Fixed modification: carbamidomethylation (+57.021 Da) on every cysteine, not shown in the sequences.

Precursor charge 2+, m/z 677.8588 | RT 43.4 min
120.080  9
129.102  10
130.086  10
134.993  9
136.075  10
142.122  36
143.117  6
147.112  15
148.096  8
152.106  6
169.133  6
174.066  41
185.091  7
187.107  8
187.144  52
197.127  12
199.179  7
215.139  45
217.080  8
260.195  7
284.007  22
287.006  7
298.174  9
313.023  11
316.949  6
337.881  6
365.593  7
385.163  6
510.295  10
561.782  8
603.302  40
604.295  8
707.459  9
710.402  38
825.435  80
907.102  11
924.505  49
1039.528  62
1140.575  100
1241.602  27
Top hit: LTTDVDSLSYLK (prob. 0.99)
Modified residues: none; Chemical formula: C60H99N13O22; Mass error: +0.2 ppm; Share of listed intensity explained: 67%; Bonds covered: 9 of 11; Organism: Homo sapiens; Stretches of unproven order: S7-L8, S9-Y10
Fragment matches: y10 at 1140.58; y7 at 825.44; y9 at 1039.53; a2 at 187.14; y8 at 924.51; b2 at 215.14; y6 at 710.40; y11 at 1241.60; y1 at 147.11; b2-H2O at 197.13; Y immonium at 136.08; y1-NH3 at 130.09; y4 at 510.30; y1-H2O at 129.10; b3-H2O at 298.17; y10-H2O²⁺ at 561.78; internal TD at 217.08; y2 at 260.20

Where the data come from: Sample source (organism): Homo sapiens. Fragmentation | HCD.